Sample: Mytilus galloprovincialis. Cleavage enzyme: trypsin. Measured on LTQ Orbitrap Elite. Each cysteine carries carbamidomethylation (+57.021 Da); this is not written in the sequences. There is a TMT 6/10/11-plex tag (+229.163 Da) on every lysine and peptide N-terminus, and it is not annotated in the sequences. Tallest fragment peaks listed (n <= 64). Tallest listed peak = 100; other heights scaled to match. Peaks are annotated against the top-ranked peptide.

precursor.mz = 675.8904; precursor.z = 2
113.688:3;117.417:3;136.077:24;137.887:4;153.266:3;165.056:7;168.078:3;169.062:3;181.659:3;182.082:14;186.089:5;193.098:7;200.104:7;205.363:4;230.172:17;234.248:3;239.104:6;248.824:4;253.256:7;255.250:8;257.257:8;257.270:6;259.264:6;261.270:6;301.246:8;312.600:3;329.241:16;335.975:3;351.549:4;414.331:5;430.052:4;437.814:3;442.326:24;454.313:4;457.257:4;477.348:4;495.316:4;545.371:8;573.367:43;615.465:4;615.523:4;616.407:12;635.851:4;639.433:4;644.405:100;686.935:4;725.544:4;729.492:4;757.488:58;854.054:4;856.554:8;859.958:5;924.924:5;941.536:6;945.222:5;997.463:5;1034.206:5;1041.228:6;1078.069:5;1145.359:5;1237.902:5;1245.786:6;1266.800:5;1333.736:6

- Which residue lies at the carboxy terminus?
  Y, tyrosine.

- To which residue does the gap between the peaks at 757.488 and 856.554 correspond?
  The gap comes to 99.066. The residue that fits is valine (V), residue mass 99.068.

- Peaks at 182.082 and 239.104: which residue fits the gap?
  The residue mass of glycine (G) is 57.021, which matches the gap of 57.022.

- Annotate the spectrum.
  182.082 [y1]; 239.104 [y2]; 329.241 [b1]; 442.326 [b2]; 573.367 [b3]; 644.405 [b4]; 757.488 [b5]; 856.554 [b6]; 301.246 [a1]; 414.331 [a2]; 545.371 [a3]; 616.407 [a4]; 729.492 [a5]; 186.089 [internal QG]; 200.104 [internal AQ]; 136.077 [imm. Y]; 230.172 [cleaved tag]

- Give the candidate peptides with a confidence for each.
  VLMALVAQGGY
Conf.: 99%

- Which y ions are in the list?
  y1 and y2.